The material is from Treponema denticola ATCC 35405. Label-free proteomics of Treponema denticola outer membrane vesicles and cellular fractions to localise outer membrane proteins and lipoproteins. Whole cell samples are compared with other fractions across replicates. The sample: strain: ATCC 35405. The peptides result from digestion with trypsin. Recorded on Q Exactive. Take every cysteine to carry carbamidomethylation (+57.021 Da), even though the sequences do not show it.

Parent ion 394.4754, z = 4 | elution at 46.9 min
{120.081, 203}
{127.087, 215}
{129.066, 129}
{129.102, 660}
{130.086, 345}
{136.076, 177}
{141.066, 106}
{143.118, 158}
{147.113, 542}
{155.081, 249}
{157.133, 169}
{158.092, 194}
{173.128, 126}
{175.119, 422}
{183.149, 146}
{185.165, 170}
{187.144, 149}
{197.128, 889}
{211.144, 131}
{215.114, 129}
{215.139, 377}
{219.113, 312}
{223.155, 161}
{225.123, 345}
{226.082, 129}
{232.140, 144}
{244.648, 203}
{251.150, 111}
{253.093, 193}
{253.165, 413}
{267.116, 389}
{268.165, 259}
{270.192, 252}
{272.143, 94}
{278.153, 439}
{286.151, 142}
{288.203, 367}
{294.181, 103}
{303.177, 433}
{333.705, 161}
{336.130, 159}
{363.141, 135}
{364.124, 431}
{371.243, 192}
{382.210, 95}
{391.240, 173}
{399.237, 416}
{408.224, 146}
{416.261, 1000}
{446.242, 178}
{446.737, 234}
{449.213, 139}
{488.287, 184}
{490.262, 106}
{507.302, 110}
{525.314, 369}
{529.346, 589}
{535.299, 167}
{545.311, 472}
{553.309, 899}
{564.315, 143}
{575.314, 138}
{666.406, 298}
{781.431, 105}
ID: LREPGIQDHILAGR
Conf.: near certain
PTMs: none
Molecular formula: C68H115N23O20
Share of listed intensity explained: 38%
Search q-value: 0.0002
Residues the ladder does not order: L1-R2, P4-G5, I6-Q7, D8-H9
Labelled peaks: 127.087 [b(2)-NH3^2] | 158.092 [y(1)-NH3] | 175.119 [y(1)] | 215.114 [y(2)-NH3] | 232.140 [y(2)] | 253.165 [b(2)-NH3] | 268.165 [int(PGI)] | 270.192 [b(2)] | 286.151 [y(3)-NH3] | 303.177 [y(3)] | 371.243 [a(3)] | 382.210 [b(3)-NH3] | 399.237 [b(3)] | 416.261 [y(4)] | 446.242 [b(8)-H2O^2] | 525.314 [a(5)] | 529.346 [y(5)] | 535.299 [b(5)-H2O] | 553.309 [b(5)] | 781.431 [y(7)]